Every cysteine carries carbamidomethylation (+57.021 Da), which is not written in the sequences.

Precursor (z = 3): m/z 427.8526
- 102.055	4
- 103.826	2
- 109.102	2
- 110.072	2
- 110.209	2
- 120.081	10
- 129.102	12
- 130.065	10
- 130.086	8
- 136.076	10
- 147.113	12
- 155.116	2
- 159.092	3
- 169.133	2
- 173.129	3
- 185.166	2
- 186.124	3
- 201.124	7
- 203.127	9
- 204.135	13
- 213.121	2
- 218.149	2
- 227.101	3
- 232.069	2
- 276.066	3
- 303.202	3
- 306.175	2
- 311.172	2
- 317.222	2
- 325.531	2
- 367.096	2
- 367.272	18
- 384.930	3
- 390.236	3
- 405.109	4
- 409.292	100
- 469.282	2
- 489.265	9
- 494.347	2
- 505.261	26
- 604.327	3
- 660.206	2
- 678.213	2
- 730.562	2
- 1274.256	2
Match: CDEWSVN(deam)SVGK, firm
Elemental formula: C53H80N14O21S
Monoisotopic mass: 1280.5343 Da
Backbone bonds with an ion: 8 of 10
Source protein: Serotransferrin (TF, P02787)
Location: 374-384
Taxon: Homo sapiens
Stretches of unproven order: C1-D2, W4-S5
Peak assignments: 147.113 (y1), 204.135 (y2), 303.202 (y3), 390.236 (y4), 505.261 (y5), 604.327 (y6), 276.066 (b2), 405.109 (b3), 678.213 (b5), 129.102 (y1-H2O), 130.086 (y1-NH3), 186.124 (y2-H2O), 660.206 (b5-H2O), 102.055 (imm E), 159.092 (imm W)

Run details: Taxon: Homo sapiens. The proteins had been digested by trypsin. The experiment used HCD for fragmentation.